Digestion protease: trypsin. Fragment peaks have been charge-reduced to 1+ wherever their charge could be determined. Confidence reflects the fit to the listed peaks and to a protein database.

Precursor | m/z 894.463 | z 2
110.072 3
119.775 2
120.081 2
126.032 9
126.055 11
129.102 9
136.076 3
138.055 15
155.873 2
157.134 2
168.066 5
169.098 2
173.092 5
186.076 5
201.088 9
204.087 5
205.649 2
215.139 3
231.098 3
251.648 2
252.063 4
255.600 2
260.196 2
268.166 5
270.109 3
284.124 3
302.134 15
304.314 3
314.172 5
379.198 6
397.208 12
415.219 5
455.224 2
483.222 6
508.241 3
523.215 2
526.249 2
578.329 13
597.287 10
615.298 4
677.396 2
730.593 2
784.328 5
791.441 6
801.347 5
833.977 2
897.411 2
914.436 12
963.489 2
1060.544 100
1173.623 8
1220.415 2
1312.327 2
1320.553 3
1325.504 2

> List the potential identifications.
EALTEAIPGDNVGFNIK - 0.99

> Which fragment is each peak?
ion	m/z
imm(F)	120.081
y1-H2O	129.102
a2	173.092
b2	201.088
LT internal	215.139
TE internal	231.098
y2	260.196
IPG internal	268.166
PGD internal	270.109
TEA-H2O internal	284.124
TEA internal	302.134
b3	314.172
b4-H2O	397.208
b4	415.219
PGDNV internal	483.222
b5-H2O	526.249
y5	578.329
b6-H2O	597.287
b6	615.298
y6	677.396
y7	791.441
y9	963.489
y10	1060.544
y11	1173.623

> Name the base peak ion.
mz=1060.544; ion=y10; description=the last 10 residues (PGDNVGFNIK), charge 1+

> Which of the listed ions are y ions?
y2, y5, y6, y7, y9, y10 and y11.